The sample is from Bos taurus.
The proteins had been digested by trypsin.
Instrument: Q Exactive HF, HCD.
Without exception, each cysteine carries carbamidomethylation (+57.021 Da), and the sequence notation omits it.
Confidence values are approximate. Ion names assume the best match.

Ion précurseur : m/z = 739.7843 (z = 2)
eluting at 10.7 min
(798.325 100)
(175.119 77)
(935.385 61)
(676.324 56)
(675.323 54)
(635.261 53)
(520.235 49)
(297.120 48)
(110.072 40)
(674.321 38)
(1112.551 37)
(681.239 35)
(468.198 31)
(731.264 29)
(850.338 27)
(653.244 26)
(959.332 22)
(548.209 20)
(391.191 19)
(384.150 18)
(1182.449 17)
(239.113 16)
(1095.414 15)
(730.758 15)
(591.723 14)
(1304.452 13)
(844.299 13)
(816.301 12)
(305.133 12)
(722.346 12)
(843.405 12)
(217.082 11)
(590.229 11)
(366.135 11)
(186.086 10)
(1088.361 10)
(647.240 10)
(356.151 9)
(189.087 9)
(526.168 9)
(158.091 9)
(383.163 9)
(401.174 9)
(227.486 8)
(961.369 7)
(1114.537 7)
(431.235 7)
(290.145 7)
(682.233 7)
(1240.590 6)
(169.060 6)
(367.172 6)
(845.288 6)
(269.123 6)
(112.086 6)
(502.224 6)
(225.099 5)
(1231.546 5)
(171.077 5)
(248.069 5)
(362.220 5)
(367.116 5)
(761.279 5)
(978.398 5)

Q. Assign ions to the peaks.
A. 175.119 is y1 | 290.145 is y2 | 391.191 is y3 | 520.235 is y4 | 635.261 is y5 | 798.325 is y6 | 935.385 is y7 | 468.198 is y7(2+) | 1095.414 is y8 | 548.209 is y8(2+) | 1182.449 is y9 | 591.723 is y9(2+) | 169.060 is b2 | 297.120 is b3 | 384.150 is b4 | 681.239 is b6 | 844.299 is b7 | 959.332 is b8 | 1088.361 is b9 | 1304.452 is b11 | 158.091 is y1-NH3 | 502.224 is y4-H2O | 647.240 is y10-NH3(2+) | 366.135 is b4-H2O | 526.168 is b5-H2O | 269.123 is a3 | 653.244 is a6 | 731.264 is prec-NH3(2+) | 186.086 is internal-GQ | 189.087 is internal-TD-CO | 217.082 is internal-TD | 248.069 is internal-SC | 110.072 is imm. H | 112.086 is imm. R-NH3

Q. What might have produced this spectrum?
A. (-17.03)-QGQSCHYDETDR
Certainty: 99%

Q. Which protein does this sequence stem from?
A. Repetin (RPTN, A0A3Q1M4I0), residues 560 to 571.

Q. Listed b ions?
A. b2, b3, b4, b6, b7, b8, b9 and b11.